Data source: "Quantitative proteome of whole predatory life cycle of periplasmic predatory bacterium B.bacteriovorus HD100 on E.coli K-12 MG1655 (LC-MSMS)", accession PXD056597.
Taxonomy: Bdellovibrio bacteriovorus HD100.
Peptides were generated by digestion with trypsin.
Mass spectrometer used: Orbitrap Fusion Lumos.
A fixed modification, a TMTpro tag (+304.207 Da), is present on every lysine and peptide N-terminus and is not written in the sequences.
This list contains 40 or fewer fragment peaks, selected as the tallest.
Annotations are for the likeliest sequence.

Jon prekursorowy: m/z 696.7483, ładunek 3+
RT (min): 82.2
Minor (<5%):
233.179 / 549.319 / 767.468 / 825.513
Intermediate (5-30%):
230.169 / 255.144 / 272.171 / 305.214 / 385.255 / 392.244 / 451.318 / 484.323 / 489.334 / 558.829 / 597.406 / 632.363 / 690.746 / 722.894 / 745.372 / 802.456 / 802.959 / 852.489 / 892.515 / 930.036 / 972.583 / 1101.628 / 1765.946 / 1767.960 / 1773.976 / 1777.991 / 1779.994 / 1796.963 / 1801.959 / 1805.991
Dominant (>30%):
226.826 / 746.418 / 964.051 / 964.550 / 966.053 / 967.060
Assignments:
255.144: y2-17
272.171: y2
305.214: whole tag
385.255: y3
392.244: b1
484.323: y4
558.829: b4^2+
597.406: y5
632.363: b5^2+
690.746: precursor-18^3+
746.418: b7^2+
767.468: y10^2+
802.959: b8^2+
825.513: y7
852.489: b9^2+
972.583: y8
1101.628: y9
Sequences that fit: {"SYKEFEVLVIPR": "confident"}
Calculated monoisotopic mass: 2087.2276 Da
Mass error: -2.2 ppm
Matched intensity: 28%
Cleavages seen: 9 of 11
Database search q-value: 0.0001
Organism: Bdellovibrio bacteriovorus
Observed mass: 2087.223 Da
Order not fixed by the main ion series: E6-V7, P11-R12